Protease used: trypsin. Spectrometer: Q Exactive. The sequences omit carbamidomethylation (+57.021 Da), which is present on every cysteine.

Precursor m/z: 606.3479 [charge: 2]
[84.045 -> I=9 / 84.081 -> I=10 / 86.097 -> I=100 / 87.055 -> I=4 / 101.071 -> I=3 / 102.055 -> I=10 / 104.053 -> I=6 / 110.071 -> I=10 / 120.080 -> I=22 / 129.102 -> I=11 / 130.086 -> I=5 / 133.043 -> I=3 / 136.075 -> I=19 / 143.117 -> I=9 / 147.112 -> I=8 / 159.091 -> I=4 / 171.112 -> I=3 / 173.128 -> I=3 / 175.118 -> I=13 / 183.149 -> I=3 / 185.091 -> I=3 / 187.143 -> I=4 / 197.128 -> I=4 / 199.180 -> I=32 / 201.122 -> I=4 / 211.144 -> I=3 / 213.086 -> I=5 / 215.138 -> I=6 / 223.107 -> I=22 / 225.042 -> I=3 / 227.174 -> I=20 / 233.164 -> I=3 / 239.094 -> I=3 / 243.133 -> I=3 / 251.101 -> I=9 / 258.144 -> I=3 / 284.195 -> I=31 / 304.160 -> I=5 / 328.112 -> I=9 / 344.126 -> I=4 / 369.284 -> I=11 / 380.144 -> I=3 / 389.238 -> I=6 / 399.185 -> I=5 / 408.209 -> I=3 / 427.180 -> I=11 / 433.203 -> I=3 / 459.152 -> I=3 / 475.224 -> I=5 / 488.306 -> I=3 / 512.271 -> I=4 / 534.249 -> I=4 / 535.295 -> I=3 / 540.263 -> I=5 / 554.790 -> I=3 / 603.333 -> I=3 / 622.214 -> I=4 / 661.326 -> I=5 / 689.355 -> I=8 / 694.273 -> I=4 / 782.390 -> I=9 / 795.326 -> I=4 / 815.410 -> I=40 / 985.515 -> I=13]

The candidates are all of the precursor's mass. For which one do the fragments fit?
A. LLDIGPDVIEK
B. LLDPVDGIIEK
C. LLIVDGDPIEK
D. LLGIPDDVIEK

Best fit: D

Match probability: 99%
Labelled peaks: 86.097 -> imm(L/I) | 815.410 -> y7 | 199.180 -> a2 | 284.195 -> b3 | 227.174 -> b2 | 985.515 -> y9 | 129.102 -> y1-H2O | 427.180 -> int(PDDV) | 102.055 -> imm(E) | 84.081 -> imm(K-NH3) | 143.117 -> int(LG-CO) | 328.112 -> int(PDD) | 84.045 -> imm(E-H2O) | 147.112 -> y1 | 215.138 -> int(IE-CO) | 389.238 -> y3 | 130.086 -> y1-NH3 | 540.263 -> int(PDDVI) | 213.086 -> int(PD) | 185.091 -> int(PD-CO) | 488.306 -> y4 | 603.333 -> y5 | 408.209 -> y7++ | 183.149 -> int(IP-CO) | 211.144 -> int(IP) | 243.133 -> int(IE) | 258.144 -> y2-H2O | 171.112 -> int(LG)